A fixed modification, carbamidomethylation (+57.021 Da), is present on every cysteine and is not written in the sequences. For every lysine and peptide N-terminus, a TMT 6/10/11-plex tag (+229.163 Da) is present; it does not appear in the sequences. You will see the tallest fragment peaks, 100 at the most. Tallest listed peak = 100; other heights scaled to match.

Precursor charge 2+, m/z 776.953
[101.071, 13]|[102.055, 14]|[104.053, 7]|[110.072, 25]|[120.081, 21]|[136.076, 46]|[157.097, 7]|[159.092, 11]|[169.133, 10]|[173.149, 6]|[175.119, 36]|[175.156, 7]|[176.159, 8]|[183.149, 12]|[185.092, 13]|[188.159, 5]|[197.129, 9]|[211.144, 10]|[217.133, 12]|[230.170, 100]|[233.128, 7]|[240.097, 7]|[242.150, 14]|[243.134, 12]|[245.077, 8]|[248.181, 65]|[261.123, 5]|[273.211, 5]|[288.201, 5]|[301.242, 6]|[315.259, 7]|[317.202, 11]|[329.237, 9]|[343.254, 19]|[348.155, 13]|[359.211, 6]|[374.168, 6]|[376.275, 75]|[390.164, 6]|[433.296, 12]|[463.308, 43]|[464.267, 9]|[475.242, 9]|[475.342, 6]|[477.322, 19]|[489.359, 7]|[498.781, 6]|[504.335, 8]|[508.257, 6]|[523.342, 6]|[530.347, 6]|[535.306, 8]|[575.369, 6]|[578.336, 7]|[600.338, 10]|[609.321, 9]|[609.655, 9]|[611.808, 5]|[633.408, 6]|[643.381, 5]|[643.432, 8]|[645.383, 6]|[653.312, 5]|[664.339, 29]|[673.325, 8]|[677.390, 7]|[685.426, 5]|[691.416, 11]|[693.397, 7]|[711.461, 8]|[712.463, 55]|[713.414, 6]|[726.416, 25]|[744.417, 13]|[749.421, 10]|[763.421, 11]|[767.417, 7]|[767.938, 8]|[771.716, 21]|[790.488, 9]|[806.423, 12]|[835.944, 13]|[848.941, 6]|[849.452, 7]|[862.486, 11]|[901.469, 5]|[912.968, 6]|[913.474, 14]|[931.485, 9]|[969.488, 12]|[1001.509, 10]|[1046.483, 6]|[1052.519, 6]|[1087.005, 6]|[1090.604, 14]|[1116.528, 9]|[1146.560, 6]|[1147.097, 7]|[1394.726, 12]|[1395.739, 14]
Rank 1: SFAEVVLDSK
Confidence: firm
Modified residues: only the fixed ones
Intensity explained: 30%
Neutral mass: 1551.891 Da
Peak annotations:
376.275: y1
463.308: y2
578.336: y3
691.416: y4
790.488: y5
317.202: b1
464.267: b2
535.306: b3
664.339: b4
763.421: b5
862.486: b6
1090.604: b8
767.938: p-H2O(2+)
348.155: internal FAE
102.055: imm E
120.081: imm F
230.170: whole tag

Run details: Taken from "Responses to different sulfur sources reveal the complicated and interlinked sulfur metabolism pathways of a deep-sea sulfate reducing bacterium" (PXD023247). The sample was taken from Oceanidesulfovibrio marinus. The proteins underwent trypsin digestion. Instrument: Q Exactive Plus (fragmentation by HCD).